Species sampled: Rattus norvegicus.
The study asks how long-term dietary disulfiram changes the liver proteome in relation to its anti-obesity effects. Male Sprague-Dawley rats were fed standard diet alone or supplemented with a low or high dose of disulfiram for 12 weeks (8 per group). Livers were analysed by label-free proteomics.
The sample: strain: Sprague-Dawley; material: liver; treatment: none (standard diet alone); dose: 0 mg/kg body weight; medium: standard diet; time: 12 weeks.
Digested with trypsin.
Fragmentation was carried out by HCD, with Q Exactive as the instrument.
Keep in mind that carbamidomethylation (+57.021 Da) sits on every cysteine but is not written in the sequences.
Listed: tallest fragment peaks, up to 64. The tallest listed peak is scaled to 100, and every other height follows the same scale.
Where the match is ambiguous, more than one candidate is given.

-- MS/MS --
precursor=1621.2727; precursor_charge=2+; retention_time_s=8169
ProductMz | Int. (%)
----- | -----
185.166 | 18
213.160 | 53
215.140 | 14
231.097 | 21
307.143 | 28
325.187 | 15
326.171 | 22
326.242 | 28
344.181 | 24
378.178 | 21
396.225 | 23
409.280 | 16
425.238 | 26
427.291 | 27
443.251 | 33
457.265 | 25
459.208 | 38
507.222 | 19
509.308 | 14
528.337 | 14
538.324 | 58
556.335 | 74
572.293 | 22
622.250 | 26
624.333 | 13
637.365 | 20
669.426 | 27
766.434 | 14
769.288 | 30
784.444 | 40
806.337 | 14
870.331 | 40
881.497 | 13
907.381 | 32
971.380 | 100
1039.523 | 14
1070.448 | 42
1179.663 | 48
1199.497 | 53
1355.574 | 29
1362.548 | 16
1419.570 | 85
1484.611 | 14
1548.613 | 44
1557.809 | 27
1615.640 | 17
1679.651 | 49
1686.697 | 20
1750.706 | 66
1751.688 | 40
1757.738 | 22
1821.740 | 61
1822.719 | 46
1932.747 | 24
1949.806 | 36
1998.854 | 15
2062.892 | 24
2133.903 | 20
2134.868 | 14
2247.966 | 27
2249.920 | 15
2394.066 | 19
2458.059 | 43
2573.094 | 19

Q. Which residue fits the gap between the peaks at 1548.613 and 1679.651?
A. Observed 131.038, residue mass 131.040, matched to methionine (M).

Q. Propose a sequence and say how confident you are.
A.
  VIITEIDPINALQAAMEGYEVTTM[Oxidation]DEACK 99%

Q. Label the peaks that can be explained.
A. 185.166 (a2) | 213.160 (b2) | 215.140 (int. IT) | 231.097 (int. TE) | 307.143 (y2) | 325.187 (int. PIN) | 326.171 (int. IDP) | 326.242 (b3) | 344.181 (int. ITE) | 378.178 (y3) | 396.225 (int. PINA) | 409.280 (b4-H2O) | 427.291 (b4) | 457.265 (int. IITE) | 459.208 (int. TEID) | 507.222 (y4) | 509.308 (int. PINAL) | 528.337 (a5) | 538.324 (b5-H2O) | 556.335 (b5) | 622.250 (y5) | 637.365 (int. PINALQ) | 669.426 (b6) | 766.434 (b7-H2O) | 769.288 (y6) | 784.444 (b7) | 806.337 (y7-CH4SO) | 870.331 (y7) | 881.497 (b8) | 907.381 (y8-CH4SO) | 971.380 (y8) | 1070.448 (y9) | 1179.663 (b11) | 1199.497 (y10) | 1355.574 (y12-CH4SO) | 1362.548 (y11) | 1419.570 (y12) | 1484.611 (y13-CH4SO) | 1548.613 (y13) | 1679.651 (y14) | 1686.697 (y15-CH4SO) | 1750.706 (y15) | 1757.738 (y16-CH4SO) | 1821.740 (y16) | 1932.747 (y17-NH3) | 1949.806 (y17) | 2062.892 (y18) | 2133.903 (y19) | 2247.966 (y20) | 2458.059 (y22) | 2573.094 (y23)